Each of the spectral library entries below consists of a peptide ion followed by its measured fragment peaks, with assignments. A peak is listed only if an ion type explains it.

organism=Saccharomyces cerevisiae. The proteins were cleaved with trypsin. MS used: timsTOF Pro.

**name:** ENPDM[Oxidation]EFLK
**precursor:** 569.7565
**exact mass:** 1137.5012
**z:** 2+
# mass/charge|I|assignment
439.21|3.4|y7-H2O(2+)
489.16|7.9|int PDM[Oxidation]E
505.24|8.7|y8(2+)
561.25|2.6|prec-NH3(2+)
683.33|5.5|y5
798.38|3.0|y6
831.42|7.4|y7-CH4SO
895.42|100.0|y7
P(correct): 90%

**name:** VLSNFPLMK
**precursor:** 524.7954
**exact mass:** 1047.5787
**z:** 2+
# mass/charge|I|assignment
211.14|1.8|int PL
213.16|2.0|b2
260.14|3.3|y2-H2O
278.15|6.2|y2
300.19|1.3|b3
315.17|2.3|int LSN
342.18|1.4|int PLM
349.15|4.3|int SNF
391.24|2.6|y3
470.28|2.3|y4-H2O
475.26|1.4|y8(2+)
488.29|40.8|y4
489.25|2.4|int FPLM
543.29|1.9|b5-H2O
561.30|2.1|b5
635.35|16.8|y5
749.39|16.7|y6
819.40|6.7|y7-NH3
836.43|100.0|y7
932.49|2.1|y8-NH3
949.51|13.6|y8
P(correct): 99%

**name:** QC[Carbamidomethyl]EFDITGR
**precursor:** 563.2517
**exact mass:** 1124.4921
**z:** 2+
# mass/charge|I|assignment
215.11|4.3|y2-NH3
232.14|5.7|y2
271.08|4.6|b2-H2O
272.07|34.5|b2-NH3
289.10|5.3|b2
316.16|5.5|y3-NH3
333.19|56.9|y3
392.15|9.0|int EFD
401.11|33.3|b3-NH3
418.14|7.3|b3
437.15|4.6|int C[Carbamidomethyl]EF
446.27|62.3|y4
548.18|13.9|b4-NH3
561.30|93.3|y5
662.23|6.6|b5-H2O
663.20|18.7|b5-NH3
708.36|82.8|y6
819.39|20.5|y7-H2O
837.40|100.0|y7
876.35|4.9|b7-H2O
997.44|23.4|y8
P(correct): 99%